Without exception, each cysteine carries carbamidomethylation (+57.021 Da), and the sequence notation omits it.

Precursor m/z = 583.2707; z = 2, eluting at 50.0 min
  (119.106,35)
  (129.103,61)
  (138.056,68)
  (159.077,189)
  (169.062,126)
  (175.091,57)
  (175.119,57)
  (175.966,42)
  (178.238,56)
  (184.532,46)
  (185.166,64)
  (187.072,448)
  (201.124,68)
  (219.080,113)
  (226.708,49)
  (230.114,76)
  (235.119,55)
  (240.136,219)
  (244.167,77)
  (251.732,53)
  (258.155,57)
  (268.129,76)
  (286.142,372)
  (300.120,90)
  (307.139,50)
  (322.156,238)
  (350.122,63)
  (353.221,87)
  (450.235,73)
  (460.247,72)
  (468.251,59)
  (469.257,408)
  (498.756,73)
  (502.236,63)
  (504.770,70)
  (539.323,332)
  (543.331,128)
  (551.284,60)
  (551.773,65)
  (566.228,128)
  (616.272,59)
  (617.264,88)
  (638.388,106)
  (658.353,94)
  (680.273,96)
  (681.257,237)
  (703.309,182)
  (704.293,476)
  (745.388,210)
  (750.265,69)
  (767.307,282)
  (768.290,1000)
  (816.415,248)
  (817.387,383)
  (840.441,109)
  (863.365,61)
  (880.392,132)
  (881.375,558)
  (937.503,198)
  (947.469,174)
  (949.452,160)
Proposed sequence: AM[+15.9949]MASDSPAIR, probability 0.90
Chemical formula: C46H80N14O17S2
Theoretical neutral mass: 1164.5267 Da
Mass error: +0.1 ppm
Cleavages seen: 6 of 10
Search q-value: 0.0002
Species: Caenorhabditis elegans
Measured neutral mass: 1164.527 Da
Order not fixed by the main ion series: A1-M2, S7-I10
Assigned peaks:
175.12 y1
219.08 b2
350.12 b3
543.33 y5
658.35 y6
745.39 y7
816.42 y8
947.47 y9

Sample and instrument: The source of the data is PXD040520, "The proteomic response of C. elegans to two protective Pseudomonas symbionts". Material from Caenorhabditis elegans was analysed. Experimental condition: material: whole body; genotype: wild type; treatment: Pseudomonas lurida MYb11; time: 12 h post L4 (young adult); medium: peptone-free medium plates. The protease here was trypsin. Mass spectrometer: Orbitrap Fusion Lumos. Fragmentation method: HCD.